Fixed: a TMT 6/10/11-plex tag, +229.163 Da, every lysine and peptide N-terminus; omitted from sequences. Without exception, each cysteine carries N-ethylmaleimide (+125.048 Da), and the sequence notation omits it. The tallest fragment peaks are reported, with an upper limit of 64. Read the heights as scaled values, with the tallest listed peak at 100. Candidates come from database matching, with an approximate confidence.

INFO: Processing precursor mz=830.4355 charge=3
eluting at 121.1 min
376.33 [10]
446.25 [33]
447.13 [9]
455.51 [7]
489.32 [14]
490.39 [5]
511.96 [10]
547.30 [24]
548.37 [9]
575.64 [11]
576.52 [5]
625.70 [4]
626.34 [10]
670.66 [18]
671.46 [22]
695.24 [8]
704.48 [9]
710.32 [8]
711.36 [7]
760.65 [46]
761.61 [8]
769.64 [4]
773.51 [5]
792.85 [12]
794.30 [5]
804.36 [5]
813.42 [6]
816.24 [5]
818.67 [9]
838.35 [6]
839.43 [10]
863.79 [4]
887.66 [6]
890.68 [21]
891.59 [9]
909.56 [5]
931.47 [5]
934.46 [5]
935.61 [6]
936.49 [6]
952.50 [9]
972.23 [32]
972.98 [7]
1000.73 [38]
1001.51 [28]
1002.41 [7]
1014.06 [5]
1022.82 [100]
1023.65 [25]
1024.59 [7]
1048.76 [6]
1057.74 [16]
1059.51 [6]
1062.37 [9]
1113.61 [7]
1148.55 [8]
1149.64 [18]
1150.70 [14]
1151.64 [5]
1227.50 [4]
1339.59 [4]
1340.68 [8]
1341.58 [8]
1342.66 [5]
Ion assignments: b16(2+) at 1022.82, b12-18(2+) at 760.65, y4 at 446.25, b15(2+) at 972.23, y5 at 547.30, b14(2+) at 890.68, y7 at 839.43, b8(2+) at 511.96, y8 at 952.50, y4 iso1 at 447.13, y5 iso1 at 548.37, b17-18(2+) at 1062.37, y6 at 710.32, y8-18 at 934.46, b7 at 909.56, b12(2+) at 769.64
First choice: TPPEAIALCSSLLEYTPSSR
Assignment confidence: probable
Mods: only the fixed ones | Precursor mass error: +5.0 ppm | Explained intensity: 43% | Backbone bonds with an ion: 7 of 19 | Protein match: Glycogen synthase kinase-3 alpha (Gsk3a, Q2NL51) | Position in protein: 373-392 | Observed mass: 2488.285 Da | Residues whose order the peaks leave open: T1-A7, C9-L12, P17-R20

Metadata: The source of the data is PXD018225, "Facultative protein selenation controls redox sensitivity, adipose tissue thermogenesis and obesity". organism=Mus musculus. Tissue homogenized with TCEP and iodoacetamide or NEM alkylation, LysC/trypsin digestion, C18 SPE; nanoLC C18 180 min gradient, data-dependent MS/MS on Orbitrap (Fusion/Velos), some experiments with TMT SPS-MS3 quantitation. The digestion used trypsin. Tandem mass spectra were obtained on LTQ Orbitrap Velos by means of CID fragmentation. Fragment masses are of low resolution, good to about 0.5 m/z.